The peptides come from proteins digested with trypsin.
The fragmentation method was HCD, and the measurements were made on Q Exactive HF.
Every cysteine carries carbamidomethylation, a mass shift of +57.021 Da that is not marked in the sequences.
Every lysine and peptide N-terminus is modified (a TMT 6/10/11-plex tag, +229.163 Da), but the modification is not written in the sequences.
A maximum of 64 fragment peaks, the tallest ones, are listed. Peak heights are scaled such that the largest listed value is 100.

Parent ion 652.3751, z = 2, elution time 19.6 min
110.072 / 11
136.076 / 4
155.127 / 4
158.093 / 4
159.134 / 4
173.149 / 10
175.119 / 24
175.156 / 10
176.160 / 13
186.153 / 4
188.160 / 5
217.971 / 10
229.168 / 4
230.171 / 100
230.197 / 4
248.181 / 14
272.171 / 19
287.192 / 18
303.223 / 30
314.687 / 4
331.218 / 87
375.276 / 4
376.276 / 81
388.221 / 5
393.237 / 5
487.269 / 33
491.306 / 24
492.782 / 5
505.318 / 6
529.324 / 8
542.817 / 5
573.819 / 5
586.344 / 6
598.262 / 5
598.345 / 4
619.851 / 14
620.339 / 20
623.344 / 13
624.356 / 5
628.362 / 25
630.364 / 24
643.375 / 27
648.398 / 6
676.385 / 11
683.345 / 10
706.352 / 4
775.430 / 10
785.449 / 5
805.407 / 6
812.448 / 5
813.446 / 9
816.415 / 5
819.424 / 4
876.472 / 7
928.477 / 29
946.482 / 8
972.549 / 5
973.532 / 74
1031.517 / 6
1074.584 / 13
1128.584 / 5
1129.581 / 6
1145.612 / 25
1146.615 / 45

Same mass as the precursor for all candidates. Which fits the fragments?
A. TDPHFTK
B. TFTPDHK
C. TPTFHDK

Chosen: C (TPTFHDK). Tally of matched b and y ions: 5 for A, 7 for B and 13 for C.

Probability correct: 0.99
Annotated peaks: 110.072 Imm-H, 230.171 intact tag, 303.223 a1, 331.218 b1, 376.276 y1, 388.221 y4++, 487.269 y6++, 491.306 y2, 529.324 b3, 598.262 internal PTFHD, 628.362 y3, 643.375 precursor-H2O++, 676.385 b4, 775.430 y4, 785.449 a5, 813.446 b5, 876.472 y5, 928.477 b6, 973.532 y6